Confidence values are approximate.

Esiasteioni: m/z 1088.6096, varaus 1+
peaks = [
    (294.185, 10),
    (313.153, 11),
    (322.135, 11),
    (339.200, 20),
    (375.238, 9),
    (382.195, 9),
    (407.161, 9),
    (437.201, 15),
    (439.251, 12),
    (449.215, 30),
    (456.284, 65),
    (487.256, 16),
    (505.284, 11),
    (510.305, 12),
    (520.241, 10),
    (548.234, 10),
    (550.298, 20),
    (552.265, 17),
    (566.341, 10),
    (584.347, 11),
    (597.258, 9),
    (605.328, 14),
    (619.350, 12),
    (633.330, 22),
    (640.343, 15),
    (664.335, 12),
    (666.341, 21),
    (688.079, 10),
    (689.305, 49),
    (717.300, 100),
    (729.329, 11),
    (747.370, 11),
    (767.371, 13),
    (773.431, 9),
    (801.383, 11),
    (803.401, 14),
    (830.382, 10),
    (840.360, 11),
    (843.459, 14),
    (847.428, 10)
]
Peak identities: y4 = 456.284, y5 +Q = 584.347, b5 = 633.330, b7 +PL = 843.459, y4-NH3 = 439.251, b4-H2O = 487.256, a5 = 605.328, int QPL = 339.200, int YDQ = 407.161, int LYDQ = 520.241
Proposed sequence: LLYDQPLQV, probability 90%
Formula: C51H81N11O15; Calculated mass: 1087.5914 Da; Source protein: Erbin (ERBIN, Q96RT1); Protein positions: 918-926; Species: Homo sapiens; Precursor neutral mass: 1087.602 Da

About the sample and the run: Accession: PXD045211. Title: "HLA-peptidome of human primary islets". Species sampled: Homo sapiens. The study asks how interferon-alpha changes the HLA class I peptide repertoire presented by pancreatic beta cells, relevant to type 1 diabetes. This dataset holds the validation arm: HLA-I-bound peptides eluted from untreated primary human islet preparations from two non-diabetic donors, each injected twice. Measurement was carried out with no protease digestion. Instrument | timsTOF SCP.